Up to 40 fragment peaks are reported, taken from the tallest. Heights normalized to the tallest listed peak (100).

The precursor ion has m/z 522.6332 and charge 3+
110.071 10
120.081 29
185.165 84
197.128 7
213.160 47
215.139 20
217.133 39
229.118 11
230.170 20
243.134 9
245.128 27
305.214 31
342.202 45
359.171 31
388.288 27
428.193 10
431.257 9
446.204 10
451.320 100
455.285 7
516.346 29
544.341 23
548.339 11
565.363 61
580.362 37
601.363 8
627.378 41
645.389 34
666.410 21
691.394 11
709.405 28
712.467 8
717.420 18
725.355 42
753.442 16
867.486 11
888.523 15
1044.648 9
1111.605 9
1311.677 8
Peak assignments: 451.320 y1 | 565.363 y2 | 666.410 y3 | 753.442 y4 | 867.486 y5 | 1111.605 y7 | 213.160 b2 | 342.202 b3 | 455.285 b4 | 548.339 y2-NH3 | 185.165 a2 | 215.139 internal EI-CO | 217.133 internal PF-CO | 229.118 internal VE | 243.134 internal EI | 245.128 internal PF | 359.171 internal PFN | 446.204 internal PFNS | 120.081 Imm-F | 305.214 cleaved tag
Best match: IVEIPFNSTNK[+304.2071] - secure
Formula: C65[13C]7H117N15[15N]2O21; Explained intensity: 61%; Bonds covered: 8 of 10; Order taken from the database: I1-V2, P5-F6

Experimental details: The sample analysed here came from Rattus norvegicus. Conditions of this sample: material: hippocampus; time: young adult (8 weeks old at start); extract: phosphopeptide enrichment; tmt mix: ethanol gavage and water gavage rats; fraction: 10. Proteolytic enzyme: trypsin. Tandem mass spectra were obtained on Q Exactive HF.